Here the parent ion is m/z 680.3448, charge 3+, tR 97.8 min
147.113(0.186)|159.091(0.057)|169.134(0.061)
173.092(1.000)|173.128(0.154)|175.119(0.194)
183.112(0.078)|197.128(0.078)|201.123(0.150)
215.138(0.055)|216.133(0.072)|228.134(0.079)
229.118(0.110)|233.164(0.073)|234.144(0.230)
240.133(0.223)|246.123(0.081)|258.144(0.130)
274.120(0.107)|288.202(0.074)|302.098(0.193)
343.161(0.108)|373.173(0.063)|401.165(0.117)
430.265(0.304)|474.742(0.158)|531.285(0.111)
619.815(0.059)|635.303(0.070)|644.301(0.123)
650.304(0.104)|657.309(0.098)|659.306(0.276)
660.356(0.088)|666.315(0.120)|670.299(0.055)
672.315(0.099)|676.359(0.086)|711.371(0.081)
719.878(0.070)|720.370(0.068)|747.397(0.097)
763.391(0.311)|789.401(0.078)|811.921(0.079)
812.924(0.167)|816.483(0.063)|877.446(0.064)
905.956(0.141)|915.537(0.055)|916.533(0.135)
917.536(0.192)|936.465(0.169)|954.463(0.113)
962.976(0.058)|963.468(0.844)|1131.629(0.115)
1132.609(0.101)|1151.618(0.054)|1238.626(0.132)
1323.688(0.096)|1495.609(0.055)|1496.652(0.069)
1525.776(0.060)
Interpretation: IN[Deamidated]GEVSSISSKFETEPVSK (0.98)
Calculated monoisotopic mass: 2038.0106 Da
Precursor error: +1.0 ppm
Explained intensity: 46%
Bonds covered: 14 of 18
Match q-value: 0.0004
Species: Homo sapiens
Precursor neutral mass: 2038.013 Da
Assignments:
147.11	y1
234.14	y2
430.27	y4
660.36	y6
789.40	y7
936.47	y8
1238.63	y11
619.82	y11 2+
676.36	y12 2+
719.88	y13 2+
1525.78	y14
763.39	y14 2+
812.92	y15 2+
877.45	y16 2+
905.96	y17 2+
963.47	y18 2+
229.12	b2
216.13	y2-H2O
954.46	y18-H2O 2+
670.30	b7-H2O
201.12	a2
258.14	a3
169.13	int. PV-CO
197.13	int. PV
302.10	int. N[Deamidated]GE
373.17	int. GEVS
401.17	int. N[Deamidated]GEV

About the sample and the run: Species listed for the study: Homo sapiens and Mus musculus. enzyme=trypsin. Instrument used: Q Exactive.